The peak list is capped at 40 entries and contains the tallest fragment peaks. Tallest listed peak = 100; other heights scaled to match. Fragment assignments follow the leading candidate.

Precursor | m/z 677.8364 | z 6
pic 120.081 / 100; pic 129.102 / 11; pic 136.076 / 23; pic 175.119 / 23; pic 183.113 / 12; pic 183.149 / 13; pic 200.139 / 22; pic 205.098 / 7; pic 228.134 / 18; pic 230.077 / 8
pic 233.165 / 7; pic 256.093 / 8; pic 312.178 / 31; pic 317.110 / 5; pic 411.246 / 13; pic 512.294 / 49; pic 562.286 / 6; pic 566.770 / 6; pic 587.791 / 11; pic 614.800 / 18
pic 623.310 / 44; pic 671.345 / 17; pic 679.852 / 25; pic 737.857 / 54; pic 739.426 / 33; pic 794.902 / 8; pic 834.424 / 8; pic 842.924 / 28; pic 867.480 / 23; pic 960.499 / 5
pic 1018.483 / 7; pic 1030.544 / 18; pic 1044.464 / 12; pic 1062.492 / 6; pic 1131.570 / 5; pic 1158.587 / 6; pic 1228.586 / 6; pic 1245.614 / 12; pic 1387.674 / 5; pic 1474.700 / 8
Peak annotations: y1 = 175.119 | y2 = 312.178 | y3 = 411.246 | y4 = 512.294 | y6 = 739.426 | y7 = 867.480 | y8 = 1030.544 | y12 = 1387.674 | y13 = 1474.700 | y13^2 = 737.857 | y15^2 = 842.924 | y15^3 = 562.286 | b2 = 228.134 | b10^2 = 587.791 | b11 = 1245.614 | b11^2 = 623.310 | b12^2 = 679.852 | b9-NH3 = 1044.464 | b11-NH3 = 1228.586 | b11-NH3^2 = 614.800 | b12-NH3^2 = 671.345 | a2 = 200.139 | int(FG) = 205.098 | int(DN) = 230.077 | int(SGGD) = 317.110 | imm. F = 120.081 | imm. Y = 136.076
Candidates, best first: {"QVFAENKDEIALVLFGTDGTDNPLSGGDQYQNITVHR": "90%"}
Precursor mass error: -0.5 ppm
Bond coverage: 14 of 36
Taxon: Homo sapiens
Observed mass: 4060.975 Da
Stretches of unproven order: Q1-V2, F3-I10, V13-N22, P23-L24, G26-Q29, N32-I33

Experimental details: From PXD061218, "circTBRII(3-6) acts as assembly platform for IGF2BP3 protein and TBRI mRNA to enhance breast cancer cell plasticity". The analysed material came from Homo sapiens. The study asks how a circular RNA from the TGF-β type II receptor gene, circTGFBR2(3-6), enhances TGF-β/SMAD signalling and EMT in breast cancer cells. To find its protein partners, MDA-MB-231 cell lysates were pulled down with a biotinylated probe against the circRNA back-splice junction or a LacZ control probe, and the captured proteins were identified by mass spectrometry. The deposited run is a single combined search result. The sample: strain: MDA-MB-231; material: cell lysate; extract: RNA pull-down with biotinylated antisense probe, on-bead tryptic digest. The proteins underwent trypsin digestion. The instrument was Orbitrap Exploris 480, and the fragmentation method was HCD.